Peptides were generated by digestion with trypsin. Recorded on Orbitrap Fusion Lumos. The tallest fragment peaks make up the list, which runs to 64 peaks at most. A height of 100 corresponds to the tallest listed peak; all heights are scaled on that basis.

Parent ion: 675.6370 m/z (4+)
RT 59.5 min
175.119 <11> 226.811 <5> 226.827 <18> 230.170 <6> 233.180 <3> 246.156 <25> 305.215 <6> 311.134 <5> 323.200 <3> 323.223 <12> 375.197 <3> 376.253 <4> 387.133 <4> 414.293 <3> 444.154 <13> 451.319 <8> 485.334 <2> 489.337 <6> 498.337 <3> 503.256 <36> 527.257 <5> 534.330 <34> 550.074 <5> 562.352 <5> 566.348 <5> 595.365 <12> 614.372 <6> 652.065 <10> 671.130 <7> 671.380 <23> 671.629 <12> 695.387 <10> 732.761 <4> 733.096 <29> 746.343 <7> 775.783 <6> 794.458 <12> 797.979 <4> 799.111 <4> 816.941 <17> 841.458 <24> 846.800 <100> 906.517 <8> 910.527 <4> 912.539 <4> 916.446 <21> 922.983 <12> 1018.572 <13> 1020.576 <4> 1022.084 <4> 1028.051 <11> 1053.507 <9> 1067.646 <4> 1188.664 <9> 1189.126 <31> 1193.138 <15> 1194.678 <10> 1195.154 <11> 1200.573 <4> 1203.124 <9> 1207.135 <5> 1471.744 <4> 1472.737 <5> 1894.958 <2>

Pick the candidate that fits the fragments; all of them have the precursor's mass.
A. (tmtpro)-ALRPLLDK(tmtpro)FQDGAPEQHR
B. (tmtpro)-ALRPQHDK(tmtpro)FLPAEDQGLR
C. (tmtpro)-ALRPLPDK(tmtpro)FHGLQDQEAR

Answer: C, (tmtpro)-ALRPLPDK(tmtpro)FHGLQDQEAR. Matched b and y ion counts: 7 for A, 5 for B and 22 for C.

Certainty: very high, 99%
Peak annotations: y1 = 175.12, y2 = 246.16, y3 = 375.20, y4 = 503.26, y6 = 746.34, y8 = 916.45, y9 = 1053.51, y9^2 = 527.26, y10 = 1200.57, y11^2 = 816.94, y13^2 = 922.98, y15^2 = 1028.05, b1 = 376.25, b2 = 489.34, b3^2 = 323.22, b7 = 1067.65, b7^2 = 534.33, b10^3 = 595.37, b11^3 = 614.37, b12^3 = 652.07, b14^3 = 733.10, b15^3 = 775.78, b11-17^2 = 912.54, parent-18^4 = 671.13, parent-17^4 = 671.38, cleaved tag = 305.22, parent-17^4+i = 671.63